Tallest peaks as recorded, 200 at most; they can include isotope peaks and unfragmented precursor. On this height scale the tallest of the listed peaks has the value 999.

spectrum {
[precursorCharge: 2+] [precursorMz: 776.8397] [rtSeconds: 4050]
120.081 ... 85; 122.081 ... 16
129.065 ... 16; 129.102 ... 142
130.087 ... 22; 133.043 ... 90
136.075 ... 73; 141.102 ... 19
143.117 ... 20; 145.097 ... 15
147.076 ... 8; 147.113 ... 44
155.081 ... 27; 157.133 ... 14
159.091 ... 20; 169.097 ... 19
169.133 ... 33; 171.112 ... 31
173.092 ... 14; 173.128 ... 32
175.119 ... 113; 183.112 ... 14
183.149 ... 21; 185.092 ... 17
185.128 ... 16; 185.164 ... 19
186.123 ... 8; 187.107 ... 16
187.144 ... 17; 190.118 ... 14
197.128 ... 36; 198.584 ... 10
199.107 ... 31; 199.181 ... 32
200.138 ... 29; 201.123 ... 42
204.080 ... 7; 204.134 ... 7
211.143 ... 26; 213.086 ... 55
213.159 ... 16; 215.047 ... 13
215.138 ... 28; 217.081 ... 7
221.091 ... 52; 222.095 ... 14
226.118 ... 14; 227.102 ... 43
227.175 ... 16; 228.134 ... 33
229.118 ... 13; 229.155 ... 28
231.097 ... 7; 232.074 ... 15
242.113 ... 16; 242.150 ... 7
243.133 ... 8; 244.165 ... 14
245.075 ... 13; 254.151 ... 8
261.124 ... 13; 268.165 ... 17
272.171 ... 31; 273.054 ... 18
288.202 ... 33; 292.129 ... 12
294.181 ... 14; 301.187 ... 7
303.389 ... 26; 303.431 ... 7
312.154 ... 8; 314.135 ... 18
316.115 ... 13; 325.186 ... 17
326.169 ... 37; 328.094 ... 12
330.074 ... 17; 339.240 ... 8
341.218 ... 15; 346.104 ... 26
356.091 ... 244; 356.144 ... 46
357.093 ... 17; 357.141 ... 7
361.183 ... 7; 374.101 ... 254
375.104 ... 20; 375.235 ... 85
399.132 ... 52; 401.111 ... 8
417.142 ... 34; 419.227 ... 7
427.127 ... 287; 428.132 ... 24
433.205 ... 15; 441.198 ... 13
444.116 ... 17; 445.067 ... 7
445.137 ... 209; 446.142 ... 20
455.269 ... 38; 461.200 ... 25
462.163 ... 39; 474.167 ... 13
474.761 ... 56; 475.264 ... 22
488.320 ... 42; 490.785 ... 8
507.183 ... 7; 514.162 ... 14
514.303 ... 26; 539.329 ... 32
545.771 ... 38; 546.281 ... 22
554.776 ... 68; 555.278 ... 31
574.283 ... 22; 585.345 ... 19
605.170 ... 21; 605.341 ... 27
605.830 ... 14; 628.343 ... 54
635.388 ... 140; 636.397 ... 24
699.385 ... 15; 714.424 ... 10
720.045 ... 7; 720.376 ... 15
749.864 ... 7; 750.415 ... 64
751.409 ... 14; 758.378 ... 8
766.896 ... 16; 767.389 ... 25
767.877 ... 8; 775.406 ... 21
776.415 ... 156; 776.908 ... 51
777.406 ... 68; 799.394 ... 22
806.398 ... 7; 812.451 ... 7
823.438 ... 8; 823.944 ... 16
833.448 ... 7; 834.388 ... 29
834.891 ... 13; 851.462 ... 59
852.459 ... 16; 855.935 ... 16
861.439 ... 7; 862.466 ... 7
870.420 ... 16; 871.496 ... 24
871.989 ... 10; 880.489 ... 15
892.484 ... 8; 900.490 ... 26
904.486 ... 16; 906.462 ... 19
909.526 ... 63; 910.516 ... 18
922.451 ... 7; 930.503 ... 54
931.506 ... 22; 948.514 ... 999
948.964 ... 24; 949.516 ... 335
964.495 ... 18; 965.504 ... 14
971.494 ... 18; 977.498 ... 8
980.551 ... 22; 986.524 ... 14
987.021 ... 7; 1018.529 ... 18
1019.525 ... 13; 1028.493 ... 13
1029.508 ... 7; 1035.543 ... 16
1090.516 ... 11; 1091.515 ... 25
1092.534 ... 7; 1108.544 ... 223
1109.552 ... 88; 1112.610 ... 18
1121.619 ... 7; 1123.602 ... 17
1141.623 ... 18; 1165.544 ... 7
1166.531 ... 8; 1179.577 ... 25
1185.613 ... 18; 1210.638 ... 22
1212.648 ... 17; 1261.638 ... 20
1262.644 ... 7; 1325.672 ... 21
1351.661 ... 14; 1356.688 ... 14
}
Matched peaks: 175.119 y1 +R | 288.202 y2 +I | 375.235 y3 +S | 488.320 y4 +L | 635.388 y5 +F | 750.415 y6 +D | 851.462 y7 +T | 948.514 y8 +P | 474.761 y8^2 | 1108.544 y9 +C(cam) | 554.776 y9^2 | 1179.577 y10 +A | 273.054 b2 +C(pyrocam)E | 374.101 b3 +T | 445.137 b4 +A | 605.170 b5 +C(cam) | 833.448 y7-H2O | 930.503 y8-H2O | 1091.515 y9-NH3 | 545.771 y9-H2O^2 | 356.091 b3-H2O | 427.127 b4-H2O | 346.104 a3 | 417.142 a4 | 145.097 internal-TA-CO | 155.081 internal-TA-H2O | 171.112 internal-PT-CO | 173.092 internal-TA | 173.128 internal-LS-CO | 183.112 internal-LS-H2O | 199.107 internal-PT | 201.123 internal-LS | 204.080 internal-AC(cam)-CO | 213.086 internal-ET-H2O | 217.081 internal-TD | 231.097 internal-ET | 232.074 internal-AC(cam) | 314.135 internal-PTD | 461.200 internal-PTDF | 462.163 internal-ETAC(cam) | 474.167 internal-C(cam)PTD | 574.283 internal-PTDFL | 120.081 imm(F) | 133.043 imm(C(cam)) | 357.093 b3-H2O M+1 | 375.104 b3 M+1 | 428.132 b4-H2O M+1 | 446.142 b4 M+1 | 475.264 y8^2 M+1 | 555.278 y9^2 M+1 | 636.397 y5 M+1 | 852.459 y7 M+1 | 931.506 y8-H2O M+1 | 949.516 y8 M+1 | 1109.552 y9 M+1
ID: C(pyrocam)ETAC(cam)PTDFLSIR
Confidence: 75%
Alternative assignments: none
Precursor neutral mass: 1551.665 Da

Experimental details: Cleavage enzyme: trypsin. Fragmentation used: HCD.